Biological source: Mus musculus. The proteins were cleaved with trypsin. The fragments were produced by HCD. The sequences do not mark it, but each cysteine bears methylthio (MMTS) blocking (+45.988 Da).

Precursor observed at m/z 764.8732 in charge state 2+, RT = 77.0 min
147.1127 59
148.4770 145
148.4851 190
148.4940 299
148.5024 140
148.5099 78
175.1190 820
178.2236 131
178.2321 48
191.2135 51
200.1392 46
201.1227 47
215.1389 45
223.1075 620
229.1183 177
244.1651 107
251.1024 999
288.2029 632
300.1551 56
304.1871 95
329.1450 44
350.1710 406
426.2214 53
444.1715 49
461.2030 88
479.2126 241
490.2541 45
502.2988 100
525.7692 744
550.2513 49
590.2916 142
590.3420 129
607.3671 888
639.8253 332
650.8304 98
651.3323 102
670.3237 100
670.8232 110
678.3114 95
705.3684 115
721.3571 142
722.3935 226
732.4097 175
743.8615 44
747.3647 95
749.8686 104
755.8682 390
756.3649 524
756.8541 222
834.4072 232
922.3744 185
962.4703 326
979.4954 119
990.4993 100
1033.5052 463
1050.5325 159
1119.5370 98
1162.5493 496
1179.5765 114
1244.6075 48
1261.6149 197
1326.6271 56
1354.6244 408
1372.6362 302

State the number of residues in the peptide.
The peptide is 12 residues long.

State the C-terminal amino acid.
Arginine, R.

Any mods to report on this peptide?
Negative.

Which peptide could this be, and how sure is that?
SYVEAQEDYLRR
How sure: confident

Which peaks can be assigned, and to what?
175.1190: y1
201.1227: VE-CO internal
223.1075: a2
229.1183: VE internal
251.1024: b2
300.1551: VEA internal
329.1450: EAQ internal
350.1710: b3
426.2214: y6++
444.1715: AQED internal
461.2030: b4-H2O
479.2126: b4
490.2541: y7++
525.7692: y8++
550.2513: b5
590.2916: y9++
590.3420: y4-NH3
607.3671: y4
639.8253: y10++
678.3114: b6
705.3684: y5-NH3
721.3571: y11++
722.3935: y5
755.8682: precursor-H2O++
756.3649: precursor-NH3++
834.4072: y6-NH3
922.3744: b8
962.4703: y7-NH3
979.4954: y7
1033.5052: y8-NH3
1050.5325: y8
1162.5493: y9-NH3
1179.5765: y9
1261.6149: y10-NH3
1326.6271: a11
1354.6244: b11

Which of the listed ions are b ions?
b2, b3, b4, b5, b6, b8 and b11.